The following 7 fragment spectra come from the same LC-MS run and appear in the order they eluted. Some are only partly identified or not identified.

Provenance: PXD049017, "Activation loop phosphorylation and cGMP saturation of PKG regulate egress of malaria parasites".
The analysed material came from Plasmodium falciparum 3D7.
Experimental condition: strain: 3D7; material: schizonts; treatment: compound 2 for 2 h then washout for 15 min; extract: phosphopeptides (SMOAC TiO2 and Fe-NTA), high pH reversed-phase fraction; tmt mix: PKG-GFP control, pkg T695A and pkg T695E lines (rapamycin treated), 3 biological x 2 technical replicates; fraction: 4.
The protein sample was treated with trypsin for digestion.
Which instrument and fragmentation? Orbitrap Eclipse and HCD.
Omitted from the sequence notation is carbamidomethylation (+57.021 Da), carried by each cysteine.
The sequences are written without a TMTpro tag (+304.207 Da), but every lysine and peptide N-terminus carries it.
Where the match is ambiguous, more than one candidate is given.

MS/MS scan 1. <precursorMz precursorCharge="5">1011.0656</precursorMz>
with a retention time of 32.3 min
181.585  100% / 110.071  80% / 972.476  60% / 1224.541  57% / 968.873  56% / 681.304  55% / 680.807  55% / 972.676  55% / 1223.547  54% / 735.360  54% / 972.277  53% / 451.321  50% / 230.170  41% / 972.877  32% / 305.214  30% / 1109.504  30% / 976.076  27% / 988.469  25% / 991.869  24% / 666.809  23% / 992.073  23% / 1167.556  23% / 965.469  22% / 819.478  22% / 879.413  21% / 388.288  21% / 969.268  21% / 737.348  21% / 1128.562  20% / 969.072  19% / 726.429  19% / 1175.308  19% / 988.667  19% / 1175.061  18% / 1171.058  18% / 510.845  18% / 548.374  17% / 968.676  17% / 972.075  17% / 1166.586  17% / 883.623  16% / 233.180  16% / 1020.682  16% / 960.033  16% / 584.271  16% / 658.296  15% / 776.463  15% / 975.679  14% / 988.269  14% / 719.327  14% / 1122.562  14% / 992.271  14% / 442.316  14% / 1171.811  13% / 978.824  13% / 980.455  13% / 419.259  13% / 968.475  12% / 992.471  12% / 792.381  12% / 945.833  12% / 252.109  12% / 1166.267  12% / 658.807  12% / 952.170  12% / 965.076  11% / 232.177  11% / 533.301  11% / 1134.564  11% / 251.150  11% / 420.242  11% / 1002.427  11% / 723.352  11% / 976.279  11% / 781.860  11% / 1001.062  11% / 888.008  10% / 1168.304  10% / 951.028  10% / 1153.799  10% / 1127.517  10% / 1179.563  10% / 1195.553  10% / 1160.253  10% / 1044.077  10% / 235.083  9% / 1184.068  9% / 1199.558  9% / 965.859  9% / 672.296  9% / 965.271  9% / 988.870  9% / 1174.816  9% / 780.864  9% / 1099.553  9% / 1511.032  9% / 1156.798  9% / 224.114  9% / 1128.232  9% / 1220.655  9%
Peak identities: 451.321 is y(1), 883.623 is y(2), 442.316 is y(2)++, 1020.682 is y(3), 510.845 is y(3)++, 726.429 is y(7)++, 819.478 is y(9)++, 888.008 is y(10)++, 960.033 is y(12)++, 419.259 is b(1), 533.301 is b(2), 735.360 is b(4), 792.381 is b(5), 879.413 is b(6), 980.455 is b(7), 1109.504 is b(8), 1223.547 is b(9), 680.807 is b(10)++, 737.348 is b(11)++, 780.864 is b(12)++, 951.028 is y(12)-H2O++, 1001.062 is y(13)-NH3++, 1044.077 is y(14)-H3PO4++, 672.296 is b(10)-NH3++, 1195.553 is a(9), 110.071 is Imm-H, 305.214 is whole tag, 681.304 is b(10)++ iso1, 1224.541 is b(9) iso1
Possible identities:
- NNSDGSTENHLSGSNS[Phospho]DGRNSSQHS[Phospho]VGSHSVSSQEHKK	10%
- NNSDGSTENHLSGSNS[Phospho]DGRNSSQHSVGS[Phospho]HSVSSQEHKK	10%
- NNSDGSTENHLSGSNSDGRNSS[Phospho]QHSVGS[Phospho]HSVSSQEHKK	10%
- NNSDGSTENHLSGSNSDGRNSS[Phospho]QHS[Phospho]VGSHSVSSQEHKK	10%
The site of the modification is ambiguous.

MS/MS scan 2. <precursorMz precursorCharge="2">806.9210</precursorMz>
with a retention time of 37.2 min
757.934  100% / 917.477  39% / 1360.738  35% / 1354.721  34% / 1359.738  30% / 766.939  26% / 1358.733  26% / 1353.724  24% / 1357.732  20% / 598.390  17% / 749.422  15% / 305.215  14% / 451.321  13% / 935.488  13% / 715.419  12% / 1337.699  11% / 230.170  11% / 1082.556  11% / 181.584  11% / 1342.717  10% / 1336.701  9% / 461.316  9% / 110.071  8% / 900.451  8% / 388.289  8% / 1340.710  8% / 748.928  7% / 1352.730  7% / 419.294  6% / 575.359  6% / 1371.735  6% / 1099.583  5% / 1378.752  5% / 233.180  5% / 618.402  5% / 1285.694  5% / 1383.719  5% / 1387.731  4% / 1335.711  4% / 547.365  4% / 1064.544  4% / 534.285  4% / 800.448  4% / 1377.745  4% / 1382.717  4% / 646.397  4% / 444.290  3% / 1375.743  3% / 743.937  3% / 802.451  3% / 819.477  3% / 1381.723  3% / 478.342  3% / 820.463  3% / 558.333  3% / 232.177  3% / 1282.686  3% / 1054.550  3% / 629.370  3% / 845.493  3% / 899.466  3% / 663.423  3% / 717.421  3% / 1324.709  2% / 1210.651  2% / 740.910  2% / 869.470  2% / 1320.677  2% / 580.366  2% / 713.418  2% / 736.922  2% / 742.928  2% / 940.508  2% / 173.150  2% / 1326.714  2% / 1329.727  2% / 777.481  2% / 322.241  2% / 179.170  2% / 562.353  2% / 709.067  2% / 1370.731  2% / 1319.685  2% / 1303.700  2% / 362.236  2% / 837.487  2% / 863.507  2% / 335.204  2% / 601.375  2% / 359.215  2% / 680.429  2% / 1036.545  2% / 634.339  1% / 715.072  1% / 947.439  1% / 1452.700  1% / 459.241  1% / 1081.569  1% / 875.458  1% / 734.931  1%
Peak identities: 451.321 is y(1), 598.390 is y(2), 713.418 is y(3), 800.448 is y(4), 461.316 is b(1), 575.359 is b(2), 646.397 is b(3), 869.470 is y(5)-H3PO4, 940.508 is y(6)-H3PO4, 1054.550 is y(7)-H3PO4, 558.333 is b(2)-NH3, 629.370 is b(3)-NH3, 715.419 is b(4)-H3PO4, 802.451 is b(5)-H3PO4, 917.477 is b(6)-H3PO4, 459.241 is b(6)-H3PO4++, 1064.544 is b(7)-H3PO4, 547.365 is a(2), 618.402 is a(3), 757.934 is prec-H3PO4++, 305.215 is whole tag
Possible identities:
- RNAS[Phospho]SDFK	95%
Chemical formula: C54[13C]14H112N15[15N]4O23P
Mass error: +0.5 ppm
Order not fixed by the main ion series: none

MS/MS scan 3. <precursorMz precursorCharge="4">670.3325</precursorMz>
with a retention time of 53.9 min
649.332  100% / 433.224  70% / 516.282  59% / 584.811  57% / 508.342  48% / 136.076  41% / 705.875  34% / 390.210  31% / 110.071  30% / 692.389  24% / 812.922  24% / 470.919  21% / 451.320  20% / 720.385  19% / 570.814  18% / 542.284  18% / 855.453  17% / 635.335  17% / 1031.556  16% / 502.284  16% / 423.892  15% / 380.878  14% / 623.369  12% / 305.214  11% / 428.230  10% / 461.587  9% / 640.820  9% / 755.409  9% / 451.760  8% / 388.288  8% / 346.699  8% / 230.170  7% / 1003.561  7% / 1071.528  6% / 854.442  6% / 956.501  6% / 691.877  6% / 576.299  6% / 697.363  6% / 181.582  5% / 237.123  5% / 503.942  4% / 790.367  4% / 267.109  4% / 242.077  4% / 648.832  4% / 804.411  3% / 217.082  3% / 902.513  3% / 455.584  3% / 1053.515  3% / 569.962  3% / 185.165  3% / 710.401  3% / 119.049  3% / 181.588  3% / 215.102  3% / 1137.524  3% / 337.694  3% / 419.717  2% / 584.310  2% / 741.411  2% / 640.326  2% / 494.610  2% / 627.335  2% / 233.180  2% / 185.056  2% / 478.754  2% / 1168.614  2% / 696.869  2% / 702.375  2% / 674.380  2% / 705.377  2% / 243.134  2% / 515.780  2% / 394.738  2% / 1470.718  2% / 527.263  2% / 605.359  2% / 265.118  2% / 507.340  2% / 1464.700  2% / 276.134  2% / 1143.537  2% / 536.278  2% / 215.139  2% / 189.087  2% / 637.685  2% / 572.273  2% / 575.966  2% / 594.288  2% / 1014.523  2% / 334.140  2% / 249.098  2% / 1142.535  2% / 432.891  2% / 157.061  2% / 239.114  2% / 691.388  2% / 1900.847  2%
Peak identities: 451.320 is y(1), 508.342 is y(2), 623.369 is y(3), 790.367 is y(4), 394.738 is b(4)++, 902.513 is b(5), 451.760 is b(5)++, 1031.556 is b(6), 516.282 is b(6)++, 1168.614 is b(7), 584.811 is b(7)++, 390.210 is b(7)+++, 649.332 is b(8)++, 433.224 is b(8)+++, 705.875 is b(9)++, 470.919 is b(9)+++, 755.409 is b(10)++, 503.942 is b(10)+++, 812.922 is b(11)++, 542.284 is b(11)+++, 575.966 is b(12)+++, 605.359 is y(3)-H2O, 692.389 is y(4)-H3PO4, 346.699 is y(4)-H3PO4++, 855.453 is y(5)-H3PO4, 428.230 is y(5)-H3PO4++, 956.501 is y(6)-H3PO4, 478.754 is y(6)-H3PO4++, 1071.528 is y(7)-H3PO4, 1014.523 is b(6)-NH3, 576.299 is b(7)-NH3++, 640.326 is b(8)-H2O++, 640.820 is b(8)-NH3++, 696.869 is b(9)-H2O++, 697.363 is b(9)-NH3++, 804.411 is b(11)-NH3++, 854.442 is b(12)-H2O++, 1003.561 is a(6), 189.087 is int DT-CO, 215.102 is int VD, 215.139 is int EL-CO, 217.082 is int DT, 237.123 is int TY-CO, 239.114 is int EH-CO, 243.134 is int EL, 249.098 is int EH-H2O, 265.118 is int TY, 267.109 is int EH, 110.071 is Imm-H, 136.076 is Imm-Y, 305.214 is whole tag
Possible identities:
- RNVNNEHELVDTYS[Phospho]DGK	99%
Chemical formula: C98[13C]14H179N28[15N]4O41P
Mass error: +0.6 ppm
Order not fixed by the main ion series: R1-N4

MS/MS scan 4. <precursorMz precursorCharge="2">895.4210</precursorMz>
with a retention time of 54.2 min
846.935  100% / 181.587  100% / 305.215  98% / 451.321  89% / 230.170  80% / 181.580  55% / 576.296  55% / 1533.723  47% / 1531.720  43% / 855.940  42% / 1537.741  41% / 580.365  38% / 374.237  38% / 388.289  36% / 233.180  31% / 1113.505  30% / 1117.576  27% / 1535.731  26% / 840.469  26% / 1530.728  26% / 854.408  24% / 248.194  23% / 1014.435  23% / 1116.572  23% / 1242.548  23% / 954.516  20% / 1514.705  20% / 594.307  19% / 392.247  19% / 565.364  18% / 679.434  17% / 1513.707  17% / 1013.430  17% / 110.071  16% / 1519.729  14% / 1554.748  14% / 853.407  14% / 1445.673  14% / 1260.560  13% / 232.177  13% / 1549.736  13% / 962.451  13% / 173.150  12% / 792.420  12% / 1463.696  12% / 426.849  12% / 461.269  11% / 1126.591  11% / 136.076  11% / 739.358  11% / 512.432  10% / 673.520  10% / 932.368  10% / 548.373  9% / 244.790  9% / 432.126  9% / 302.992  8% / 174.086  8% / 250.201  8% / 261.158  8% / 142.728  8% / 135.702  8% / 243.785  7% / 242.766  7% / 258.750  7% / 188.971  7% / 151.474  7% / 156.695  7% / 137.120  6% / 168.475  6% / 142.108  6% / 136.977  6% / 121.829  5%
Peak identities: 451.321 is y(1), 580.365 is y(2), 679.434 is y(3), 1116.572 is y(6), 392.247 is b(1), 461.269 is b(2)-H3PO4, 576.296 is b(3)-H3PO4, 739.358 is b(4)-H3PO4, 853.407 is b(5)-H3PO4, 1013.430 is b(6)-H3PO4, 136.076 is Imm-Y, 305.215 is whole tag, 1117.576 is y(6) iso1
Possible identities:
- SS[Phospho]DYNCVEK	75%
- S[Phospho]SDYNCVEK	20%
The site of the modification is ambiguous.

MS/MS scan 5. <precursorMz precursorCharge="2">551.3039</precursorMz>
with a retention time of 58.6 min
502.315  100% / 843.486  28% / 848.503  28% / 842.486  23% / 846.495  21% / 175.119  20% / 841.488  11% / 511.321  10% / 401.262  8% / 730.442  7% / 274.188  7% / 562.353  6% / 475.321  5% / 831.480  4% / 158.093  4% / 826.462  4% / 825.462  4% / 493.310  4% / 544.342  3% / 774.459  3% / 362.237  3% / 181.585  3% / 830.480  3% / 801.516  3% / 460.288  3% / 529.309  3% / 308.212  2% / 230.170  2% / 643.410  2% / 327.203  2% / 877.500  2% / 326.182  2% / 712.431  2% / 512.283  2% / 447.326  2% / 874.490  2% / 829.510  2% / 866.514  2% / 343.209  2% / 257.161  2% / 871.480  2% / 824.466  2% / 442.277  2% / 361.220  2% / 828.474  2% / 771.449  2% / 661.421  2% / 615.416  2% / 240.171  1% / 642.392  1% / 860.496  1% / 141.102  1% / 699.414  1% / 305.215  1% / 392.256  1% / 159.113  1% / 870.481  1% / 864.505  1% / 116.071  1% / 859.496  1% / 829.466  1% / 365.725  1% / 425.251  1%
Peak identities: 175.119 is y(1), 274.188 is y(2), 362.237 is b(1), 475.321 is b(2), 562.353 is b(3), 661.421 is b(4), 158.093 is y(1)-NH3, 257.161 is y(2)-NH3, 343.209 is y(3)-H3PO4, 442.277 is y(4)-H3PO4, 529.309 is y(5)-H3PO4, 642.392 is y(6)-H3PO4, 544.342 is b(3)-H2O, 643.410 is b(4)-H2O, 730.442 is b(5)-H3PO4, 829.510 is b(6)-H3PO4, 447.326 is a(2), 502.315 is prec-H3PO4++, 305.215 is whole tag
Possible identities:
- GISVS[Phospho]VR	90%
- GIS[Phospho]VSVR	10%
The site of the modification is ambiguous.
Chemical formula: C38[13C]7H82N11[15N]2O16P
Mass error: +1.5 ppm
Order not fixed by the main ion series: none

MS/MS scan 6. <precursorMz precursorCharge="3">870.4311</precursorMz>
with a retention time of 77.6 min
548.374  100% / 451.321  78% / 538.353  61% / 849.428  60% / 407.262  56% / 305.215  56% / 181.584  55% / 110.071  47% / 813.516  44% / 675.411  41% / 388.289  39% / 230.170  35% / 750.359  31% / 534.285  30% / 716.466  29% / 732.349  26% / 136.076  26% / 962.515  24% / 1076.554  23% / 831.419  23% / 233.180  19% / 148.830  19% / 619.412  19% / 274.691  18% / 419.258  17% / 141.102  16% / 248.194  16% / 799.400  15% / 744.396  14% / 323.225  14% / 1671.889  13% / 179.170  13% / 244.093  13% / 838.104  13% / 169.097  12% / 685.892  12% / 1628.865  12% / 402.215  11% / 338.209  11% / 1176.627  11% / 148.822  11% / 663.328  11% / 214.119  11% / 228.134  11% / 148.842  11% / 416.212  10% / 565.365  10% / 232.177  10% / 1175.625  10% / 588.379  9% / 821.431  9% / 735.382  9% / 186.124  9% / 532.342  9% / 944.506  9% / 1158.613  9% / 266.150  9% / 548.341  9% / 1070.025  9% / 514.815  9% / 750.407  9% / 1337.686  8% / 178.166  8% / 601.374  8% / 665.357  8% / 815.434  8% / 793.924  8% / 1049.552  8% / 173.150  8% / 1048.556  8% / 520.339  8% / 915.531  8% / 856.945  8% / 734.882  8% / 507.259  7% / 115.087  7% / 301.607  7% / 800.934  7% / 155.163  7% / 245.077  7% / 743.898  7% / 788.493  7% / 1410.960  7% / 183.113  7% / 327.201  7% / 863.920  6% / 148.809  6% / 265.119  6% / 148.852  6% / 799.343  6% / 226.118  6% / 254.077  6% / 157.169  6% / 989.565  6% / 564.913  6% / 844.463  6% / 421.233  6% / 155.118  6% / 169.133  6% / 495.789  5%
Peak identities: 451.321 is y(1), 538.353 is y(2), 675.411 is y(3), 338.209 is y(3)++, 788.493 is y(4), 989.565 is y(6), 419.258 is b(1), 534.285 is b(2), 663.328 is b(3), 750.359 is b(4), 849.428 is b(5), 962.515 is b(6), 1076.554 is b(7), 1175.625 is b(8), 520.339 is y(2)-H2O, 732.349 is b(4)-H2O, 831.419 is b(5)-H2O, 944.506 is b(6)-H2O, 821.431 is a(5), 1048.556 is a(7), 327.201 is int VIN, 110.071 is Imm-H, 136.076 is Imm-Y, 305.215 is whole tag, 1049.552 is a(7) iso1, 1176.627 is b(8) iso1
Possible identities:
- NDESVINVYDS[Phospho]SNLHSK	65%
- NDESVINVY[Phospho]DSSNLHSK	30%
The site of the modification is ambiguous.

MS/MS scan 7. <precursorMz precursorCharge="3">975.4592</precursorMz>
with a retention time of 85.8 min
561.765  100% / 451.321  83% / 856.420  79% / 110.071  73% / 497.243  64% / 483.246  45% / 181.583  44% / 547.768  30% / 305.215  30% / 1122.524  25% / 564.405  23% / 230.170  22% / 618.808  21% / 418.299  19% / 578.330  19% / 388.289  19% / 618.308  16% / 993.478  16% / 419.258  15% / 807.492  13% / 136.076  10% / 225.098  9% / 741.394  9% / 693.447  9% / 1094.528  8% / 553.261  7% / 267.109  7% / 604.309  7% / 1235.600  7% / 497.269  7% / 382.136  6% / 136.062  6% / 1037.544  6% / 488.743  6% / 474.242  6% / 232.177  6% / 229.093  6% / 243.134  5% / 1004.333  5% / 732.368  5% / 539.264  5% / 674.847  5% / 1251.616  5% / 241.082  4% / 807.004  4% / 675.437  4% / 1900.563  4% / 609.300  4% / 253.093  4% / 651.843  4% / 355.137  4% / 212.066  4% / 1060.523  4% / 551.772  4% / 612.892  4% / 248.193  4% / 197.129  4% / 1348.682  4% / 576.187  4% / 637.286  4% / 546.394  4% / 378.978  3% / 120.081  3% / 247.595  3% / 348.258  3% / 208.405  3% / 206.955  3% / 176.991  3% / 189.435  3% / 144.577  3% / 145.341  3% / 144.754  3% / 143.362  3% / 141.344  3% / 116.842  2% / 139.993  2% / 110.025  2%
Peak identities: 451.321 is y(1), 564.405 is y(2), 693.447 is y(3), 807.492 is y(4), 1037.544 is y(6), 418.299 is b(1), 578.330 is b(2), 741.394 is b(3), 856.420 is b(4), 993.478 is b(5), 497.243 is b(5)++, 1122.524 is b(6), 561.765 is b(6)++, 1235.600 is b(7), 618.308 is b(7)++, 1348.682 is b(8), 674.847 is b(8)++, 546.394 is y(2)-H2O, 675.437 is y(3)-H2O, 637.286 is y(8)-H2O++, 609.300 is b(7)-H2O++, 1094.528 is a(6), 225.098 is int DH-CO, 229.093 is int NN, 243.134 is int EI, 253.093 is int DH, 267.109 is int HE, 382.136 is int DHE, 576.187 is int CYDH, 110.071 is Imm-H, 136.076 is Imm-Y, 305.215 is whole tag, 618.808 is b(7)++ iso1
Possible identities:
- LCYDHEIINNGSS[Phospho]DDNEIK	60%
- LCYDHEIINNGS[Phospho]SDDNEIK	40%
The site of the modification is ambiguous.